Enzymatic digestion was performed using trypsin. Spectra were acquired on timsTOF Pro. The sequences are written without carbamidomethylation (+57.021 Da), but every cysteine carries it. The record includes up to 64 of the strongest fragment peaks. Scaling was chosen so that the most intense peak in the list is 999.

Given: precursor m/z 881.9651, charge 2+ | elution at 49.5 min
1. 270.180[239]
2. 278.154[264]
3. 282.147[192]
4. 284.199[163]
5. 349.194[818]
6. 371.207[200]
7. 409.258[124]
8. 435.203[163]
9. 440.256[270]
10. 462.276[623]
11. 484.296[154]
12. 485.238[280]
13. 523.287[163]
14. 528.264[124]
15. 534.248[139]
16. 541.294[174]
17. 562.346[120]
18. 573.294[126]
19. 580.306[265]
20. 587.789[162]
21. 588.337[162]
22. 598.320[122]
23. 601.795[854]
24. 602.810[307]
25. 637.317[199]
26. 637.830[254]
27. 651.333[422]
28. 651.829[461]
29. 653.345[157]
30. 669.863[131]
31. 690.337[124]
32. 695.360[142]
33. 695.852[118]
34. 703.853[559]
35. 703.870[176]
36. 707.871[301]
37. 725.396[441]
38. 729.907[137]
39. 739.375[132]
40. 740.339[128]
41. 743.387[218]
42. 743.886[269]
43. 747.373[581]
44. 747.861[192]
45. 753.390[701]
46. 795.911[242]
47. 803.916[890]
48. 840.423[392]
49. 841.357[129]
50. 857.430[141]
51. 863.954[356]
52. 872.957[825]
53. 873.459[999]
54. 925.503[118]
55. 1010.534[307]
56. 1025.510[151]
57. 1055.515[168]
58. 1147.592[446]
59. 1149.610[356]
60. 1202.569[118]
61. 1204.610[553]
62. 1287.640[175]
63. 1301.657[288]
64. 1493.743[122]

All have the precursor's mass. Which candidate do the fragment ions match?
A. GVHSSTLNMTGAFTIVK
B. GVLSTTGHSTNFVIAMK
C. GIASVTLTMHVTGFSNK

Result: B, GVLSTTGHSTNFVIAMK. Matched fragment ions of the b and y series: 2 for A, 23 for B and 0 for C.

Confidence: confident
Peak annotations: 270.180 b3; 278.154 y2; 284.199 internal VIA; 349.194 y3; 440.256 b5-H2O; 462.276 y4; 528.264 b11++; 541.294 b6-H2O; 598.320 b7-H2O; 601.795 b12++; 602.810 y11++; 651.333 b13++; 651.829 b13++ 13C; 653.345 y12++; 703.853 y13++; 707.871 b14++; 725.396 a8; 743.387 b15++; 743.886 b15++ 13C; 747.373 y14++; 753.390 b8; 803.916 y15++; 840.423 b9; 872.957 precursor-H2O++; 873.459 precursor-NH3++; 1010.534 y9; 1055.515 b11; 1147.592 y10; 1202.569 b12; 1204.610 y11; 1287.640 y12-H2O; 1301.657 b13; 1493.743 y14